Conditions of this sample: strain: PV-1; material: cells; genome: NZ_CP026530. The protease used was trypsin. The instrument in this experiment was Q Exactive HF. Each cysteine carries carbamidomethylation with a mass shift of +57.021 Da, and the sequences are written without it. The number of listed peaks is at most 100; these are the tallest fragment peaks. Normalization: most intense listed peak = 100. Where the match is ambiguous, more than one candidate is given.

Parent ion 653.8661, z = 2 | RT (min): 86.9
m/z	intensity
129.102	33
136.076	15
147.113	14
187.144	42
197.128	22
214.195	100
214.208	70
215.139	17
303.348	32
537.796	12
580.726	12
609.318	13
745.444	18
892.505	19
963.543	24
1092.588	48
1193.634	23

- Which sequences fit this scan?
  ITEAFLEEVKK, probability 99%

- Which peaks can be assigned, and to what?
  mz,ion
129.10,y1-H2O
147.11,y1
187.14,a2
197.13,b2-H2O
215.14,b2
537.80,y9-H2O 2+
745.44,y6
892.51,y7
963.54,y8
1092.59,y9
1193.63,y10

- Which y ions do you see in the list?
  y1, y6, y7, y8, y9 and y10.

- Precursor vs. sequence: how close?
  By calculation the m/z is 653.8663, which means an error of -0.3 ppm.

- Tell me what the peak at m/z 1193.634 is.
  The peak at m/z 1193.634 comes from y10, that is, the last 10 residues (TEAFLEEVKK), charge 1+.